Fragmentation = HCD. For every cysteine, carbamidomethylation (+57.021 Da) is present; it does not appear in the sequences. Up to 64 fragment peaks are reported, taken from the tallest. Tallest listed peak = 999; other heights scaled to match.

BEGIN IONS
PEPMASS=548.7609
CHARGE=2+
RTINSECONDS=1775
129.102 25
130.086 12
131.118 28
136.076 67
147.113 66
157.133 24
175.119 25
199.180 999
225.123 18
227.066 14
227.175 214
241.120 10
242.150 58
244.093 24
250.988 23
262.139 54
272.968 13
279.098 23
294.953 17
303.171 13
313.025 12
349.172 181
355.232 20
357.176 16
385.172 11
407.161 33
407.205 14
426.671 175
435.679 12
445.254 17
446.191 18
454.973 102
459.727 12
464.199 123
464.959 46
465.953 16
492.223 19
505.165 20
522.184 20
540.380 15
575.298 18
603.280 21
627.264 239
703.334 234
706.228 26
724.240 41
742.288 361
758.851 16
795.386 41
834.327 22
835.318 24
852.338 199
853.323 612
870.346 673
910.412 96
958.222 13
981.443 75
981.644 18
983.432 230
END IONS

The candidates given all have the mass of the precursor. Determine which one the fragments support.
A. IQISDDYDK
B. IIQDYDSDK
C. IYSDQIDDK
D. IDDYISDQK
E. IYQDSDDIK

Candidate B. The counts of b and y ions that match are 7 for A, 12 for B, 4 for C, 3 for D and 3 for E.

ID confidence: confident
Marked peaks:
y1+ 147.113
y2+ 262.139
y3+ 349.172
y4+ 464.199
y5+ 627.264
y6+ 742.288
y7+ 870.346
y7++ 435.679
y8+ 983.432
y8++ 492.223
b2+ 227.175
b3+ 355.232
y1-H2O+ 129.102
y1-NH3+ 130.086
y4-H2O+ 446.191
y7-H2O+ 852.338
y7-NH3+ 853.323
y7-H2O++ 426.671
a2+ 199.180
int IQ 242.150
int QD 244.093
int DY 279.098
int IQD 357.176
int QDYD 522.184
Y immonium 136.076